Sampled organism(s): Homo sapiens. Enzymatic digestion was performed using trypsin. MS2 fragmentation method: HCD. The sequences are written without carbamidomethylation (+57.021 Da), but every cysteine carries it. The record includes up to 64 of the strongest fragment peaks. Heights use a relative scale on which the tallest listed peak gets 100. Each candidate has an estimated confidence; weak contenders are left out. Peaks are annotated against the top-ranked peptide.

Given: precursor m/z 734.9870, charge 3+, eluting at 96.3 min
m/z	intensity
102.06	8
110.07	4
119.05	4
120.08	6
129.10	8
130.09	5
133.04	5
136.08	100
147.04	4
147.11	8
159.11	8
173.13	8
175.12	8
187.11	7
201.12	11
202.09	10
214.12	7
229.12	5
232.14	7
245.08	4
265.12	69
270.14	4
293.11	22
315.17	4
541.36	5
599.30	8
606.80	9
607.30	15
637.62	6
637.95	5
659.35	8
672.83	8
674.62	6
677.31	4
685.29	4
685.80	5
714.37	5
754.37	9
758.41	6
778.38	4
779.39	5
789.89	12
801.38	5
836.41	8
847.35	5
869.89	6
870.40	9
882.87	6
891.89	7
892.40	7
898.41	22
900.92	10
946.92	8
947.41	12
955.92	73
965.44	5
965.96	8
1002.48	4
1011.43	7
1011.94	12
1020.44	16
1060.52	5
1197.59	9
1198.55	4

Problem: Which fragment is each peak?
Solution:
102.06  imm E
110.07  imm H
120.08  imm F
129.10  y1-18
130.09  y1-17
133.04  imm C(cam)
136.08  imm Y
147.11  y1
201.12  y2-17
245.08  int(EN[Deamidated])
265.12  a2
293.11  b2
599.30  y10^2
637.62  y16^3
672.83  y11^2
754.37  y12^2
789.89  y13^2
869.89  y14^2
898.41  y15^2
946.92  y16-18^2
947.41  y16-17^2
955.92  y16^2
1011.43  y17-18^2
1011.94  y17-17^2
1020.44  y17^2
1060.52  y9
1197.59  y10

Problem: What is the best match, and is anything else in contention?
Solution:
- YEN[Deamidated]GCAYFHEEEREGLAK	0.99